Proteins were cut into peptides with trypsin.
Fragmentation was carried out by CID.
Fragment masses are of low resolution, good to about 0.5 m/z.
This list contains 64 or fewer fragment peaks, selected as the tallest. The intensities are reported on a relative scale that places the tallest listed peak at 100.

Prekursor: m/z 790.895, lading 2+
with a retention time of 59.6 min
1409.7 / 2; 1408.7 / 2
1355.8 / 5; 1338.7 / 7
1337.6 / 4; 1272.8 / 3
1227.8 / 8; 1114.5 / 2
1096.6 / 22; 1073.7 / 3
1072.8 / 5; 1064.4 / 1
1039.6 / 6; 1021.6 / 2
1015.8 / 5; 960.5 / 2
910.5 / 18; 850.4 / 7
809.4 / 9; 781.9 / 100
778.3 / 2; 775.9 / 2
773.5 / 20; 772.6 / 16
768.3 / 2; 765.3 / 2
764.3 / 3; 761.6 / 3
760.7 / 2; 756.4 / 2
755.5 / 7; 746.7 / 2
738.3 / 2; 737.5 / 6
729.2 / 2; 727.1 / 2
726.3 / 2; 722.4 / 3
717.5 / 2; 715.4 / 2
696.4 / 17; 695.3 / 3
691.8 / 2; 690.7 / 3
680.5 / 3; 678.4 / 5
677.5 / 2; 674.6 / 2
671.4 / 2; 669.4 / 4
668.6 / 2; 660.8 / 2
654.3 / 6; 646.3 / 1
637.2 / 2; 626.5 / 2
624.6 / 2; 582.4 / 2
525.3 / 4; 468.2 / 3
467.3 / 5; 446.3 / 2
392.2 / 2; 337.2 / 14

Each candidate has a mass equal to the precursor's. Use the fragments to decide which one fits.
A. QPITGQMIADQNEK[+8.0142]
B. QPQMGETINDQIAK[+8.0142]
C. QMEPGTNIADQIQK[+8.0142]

B - QPQMGETINDQIAK[+8.0142]. Matched b and y ions per candidate: 4 for A, 14 for B and 1 for C.

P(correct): 99%
Peak assignments: y5 582.4, y6 696.4, y7 809.4, y8 910.5, y9 1039.6, y10 1096.6, y11 1227.8, y13++ 727.1, b7 772.6, b3-NH3 337.2, b5-NH3 525.3, b6-NH3 654.3, b7-NH3 755.5, b13-H2O 1408.7, precursor-H2O++ 781.9, b7-NH3 isotope 756.4